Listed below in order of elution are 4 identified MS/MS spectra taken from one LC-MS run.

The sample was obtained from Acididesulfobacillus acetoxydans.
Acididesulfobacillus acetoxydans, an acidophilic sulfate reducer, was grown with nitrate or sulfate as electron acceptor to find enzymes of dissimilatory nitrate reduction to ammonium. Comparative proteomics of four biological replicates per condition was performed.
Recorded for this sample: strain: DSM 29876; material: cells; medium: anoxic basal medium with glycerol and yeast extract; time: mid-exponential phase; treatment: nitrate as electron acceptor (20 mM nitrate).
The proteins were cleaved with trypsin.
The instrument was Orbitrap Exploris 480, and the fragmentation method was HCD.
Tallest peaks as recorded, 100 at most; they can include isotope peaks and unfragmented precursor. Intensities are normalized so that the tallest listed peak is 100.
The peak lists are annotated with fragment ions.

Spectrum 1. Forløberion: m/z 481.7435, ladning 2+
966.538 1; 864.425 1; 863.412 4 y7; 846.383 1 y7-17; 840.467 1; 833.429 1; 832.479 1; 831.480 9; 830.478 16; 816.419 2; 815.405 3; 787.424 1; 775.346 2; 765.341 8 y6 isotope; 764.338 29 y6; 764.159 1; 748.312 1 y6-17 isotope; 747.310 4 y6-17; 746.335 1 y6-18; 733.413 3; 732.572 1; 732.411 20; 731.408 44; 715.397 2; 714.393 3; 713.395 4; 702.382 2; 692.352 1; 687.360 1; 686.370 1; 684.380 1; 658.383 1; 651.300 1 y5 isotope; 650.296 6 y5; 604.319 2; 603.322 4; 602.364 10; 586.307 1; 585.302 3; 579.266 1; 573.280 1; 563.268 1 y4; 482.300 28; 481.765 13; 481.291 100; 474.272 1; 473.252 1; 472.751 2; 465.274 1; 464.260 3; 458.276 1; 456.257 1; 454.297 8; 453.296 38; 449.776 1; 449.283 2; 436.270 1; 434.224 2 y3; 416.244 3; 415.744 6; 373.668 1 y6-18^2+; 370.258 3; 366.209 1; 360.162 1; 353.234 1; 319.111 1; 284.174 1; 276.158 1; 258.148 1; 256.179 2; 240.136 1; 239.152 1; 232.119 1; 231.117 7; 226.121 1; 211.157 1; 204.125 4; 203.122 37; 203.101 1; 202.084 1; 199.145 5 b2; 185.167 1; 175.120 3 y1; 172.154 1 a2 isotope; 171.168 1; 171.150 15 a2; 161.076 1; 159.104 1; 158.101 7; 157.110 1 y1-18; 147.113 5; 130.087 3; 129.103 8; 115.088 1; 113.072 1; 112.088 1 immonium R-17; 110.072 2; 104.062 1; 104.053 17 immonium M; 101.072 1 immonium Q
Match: VVNSEQMR [99%]
Elemental formula: C38H67N13O14S | Theoretical neutral mass: 961.4651 Da | Species: Acididesulfobacillus acetoxydans | Order not shown by the fragments: Q6-M7
Looks chimeric with: MVEGRIEK [z=2] - 147.113: y1, 231.117: b2, 276.158: y2, 360.162: b3, 602.364: y5, 686.370: b6, 731.408: y6, 830.478: y7

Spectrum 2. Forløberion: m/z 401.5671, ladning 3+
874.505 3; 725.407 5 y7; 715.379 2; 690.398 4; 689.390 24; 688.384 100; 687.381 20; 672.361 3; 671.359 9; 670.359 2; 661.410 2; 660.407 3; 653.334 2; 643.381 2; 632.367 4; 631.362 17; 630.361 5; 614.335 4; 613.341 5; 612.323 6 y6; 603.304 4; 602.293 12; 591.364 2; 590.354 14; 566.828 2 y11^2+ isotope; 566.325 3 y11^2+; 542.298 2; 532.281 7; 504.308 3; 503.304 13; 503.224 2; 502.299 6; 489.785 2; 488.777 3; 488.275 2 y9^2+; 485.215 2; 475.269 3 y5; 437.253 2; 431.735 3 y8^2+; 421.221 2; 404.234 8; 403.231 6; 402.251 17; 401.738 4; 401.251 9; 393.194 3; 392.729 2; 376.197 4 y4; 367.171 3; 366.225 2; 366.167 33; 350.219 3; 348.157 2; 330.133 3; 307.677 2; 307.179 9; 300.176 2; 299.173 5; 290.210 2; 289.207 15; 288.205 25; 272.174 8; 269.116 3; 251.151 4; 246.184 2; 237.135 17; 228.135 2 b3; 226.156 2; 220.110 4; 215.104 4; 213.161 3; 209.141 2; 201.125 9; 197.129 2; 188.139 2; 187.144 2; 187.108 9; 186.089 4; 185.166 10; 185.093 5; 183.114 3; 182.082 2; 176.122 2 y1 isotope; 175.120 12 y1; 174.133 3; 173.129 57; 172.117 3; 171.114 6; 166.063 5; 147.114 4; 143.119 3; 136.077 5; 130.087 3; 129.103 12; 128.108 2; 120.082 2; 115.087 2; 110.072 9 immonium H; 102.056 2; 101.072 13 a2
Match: AGVLHLHVGGSR [90%]
Elemental formula: C52H87N19O14 | Theoretical neutral mass: 1201.6680 Da | Species: Acididesulfobacillus acetoxydans | Order not shown by the fragments: G2-V3, G9-S11
Looks chimeric with: IGQVDLR [z=2] - 171.114: b2, 288.205: y2, 299.173: b3, 403.231: y3, 502.299: y4, 630.361: y5, 687.381: y6

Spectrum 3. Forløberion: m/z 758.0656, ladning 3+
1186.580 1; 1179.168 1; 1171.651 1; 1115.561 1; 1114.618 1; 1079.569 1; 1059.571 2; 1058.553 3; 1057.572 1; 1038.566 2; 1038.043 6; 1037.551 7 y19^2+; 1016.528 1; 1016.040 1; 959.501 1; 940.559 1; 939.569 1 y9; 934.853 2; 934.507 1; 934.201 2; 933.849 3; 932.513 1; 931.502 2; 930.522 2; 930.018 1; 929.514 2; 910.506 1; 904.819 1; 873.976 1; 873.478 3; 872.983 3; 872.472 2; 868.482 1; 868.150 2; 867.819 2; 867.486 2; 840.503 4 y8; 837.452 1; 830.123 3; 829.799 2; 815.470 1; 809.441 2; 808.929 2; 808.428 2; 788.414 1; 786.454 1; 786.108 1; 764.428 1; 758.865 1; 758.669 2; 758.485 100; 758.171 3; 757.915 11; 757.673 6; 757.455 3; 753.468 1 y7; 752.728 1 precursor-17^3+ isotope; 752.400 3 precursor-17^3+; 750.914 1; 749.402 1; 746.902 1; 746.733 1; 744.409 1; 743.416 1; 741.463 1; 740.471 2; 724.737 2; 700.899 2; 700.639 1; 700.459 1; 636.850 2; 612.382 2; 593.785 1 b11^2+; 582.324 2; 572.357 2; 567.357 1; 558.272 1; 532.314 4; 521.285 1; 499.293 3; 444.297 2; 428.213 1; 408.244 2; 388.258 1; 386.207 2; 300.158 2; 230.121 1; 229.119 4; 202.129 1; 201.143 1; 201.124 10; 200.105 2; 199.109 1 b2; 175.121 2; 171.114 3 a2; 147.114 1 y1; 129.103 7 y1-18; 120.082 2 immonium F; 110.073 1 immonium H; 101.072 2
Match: TPPAERNDFSAFVSALHTALK [90%]
Elemental formula: C102H158N28O31 | Theoretical neutral mass: 2271.1648 Da | Species: Acididesulfobacillus acetoxydans | Order not shown by the fragments: T1-P2, P3-A11, A15-L20
Looks chimeric with: DIAQLMKAEGLIKDVETIQDDKQGVIR [z=4] - 175.121: y1, 229.119: b2, 300.158: b3, 444.297: y4, 572.357: y5, 1171.651: y10

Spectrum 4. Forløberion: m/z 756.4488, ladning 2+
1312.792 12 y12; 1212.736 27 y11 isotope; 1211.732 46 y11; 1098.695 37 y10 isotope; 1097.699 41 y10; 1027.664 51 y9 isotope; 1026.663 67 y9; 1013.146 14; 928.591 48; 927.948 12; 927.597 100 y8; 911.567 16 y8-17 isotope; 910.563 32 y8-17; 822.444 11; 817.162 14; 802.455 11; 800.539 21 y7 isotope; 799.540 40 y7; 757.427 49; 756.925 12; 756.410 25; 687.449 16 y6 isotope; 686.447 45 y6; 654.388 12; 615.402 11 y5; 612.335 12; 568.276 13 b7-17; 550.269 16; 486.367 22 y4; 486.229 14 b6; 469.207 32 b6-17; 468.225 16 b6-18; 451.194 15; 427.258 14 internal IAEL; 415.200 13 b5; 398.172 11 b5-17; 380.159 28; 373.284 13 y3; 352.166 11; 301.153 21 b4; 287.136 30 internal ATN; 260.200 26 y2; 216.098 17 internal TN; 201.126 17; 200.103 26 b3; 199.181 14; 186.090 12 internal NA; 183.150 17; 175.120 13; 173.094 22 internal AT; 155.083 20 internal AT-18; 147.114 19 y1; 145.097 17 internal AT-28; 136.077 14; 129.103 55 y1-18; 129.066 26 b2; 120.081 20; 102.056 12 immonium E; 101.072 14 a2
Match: GAATNAVQIAELLLK [99%]
Elemental formula: C67H118N18O21 | Theoretical neutral mass: 1510.8719 Da | Species: Acididesulfobacillus acetoxydans | Order not shown by the fragments: G1-A2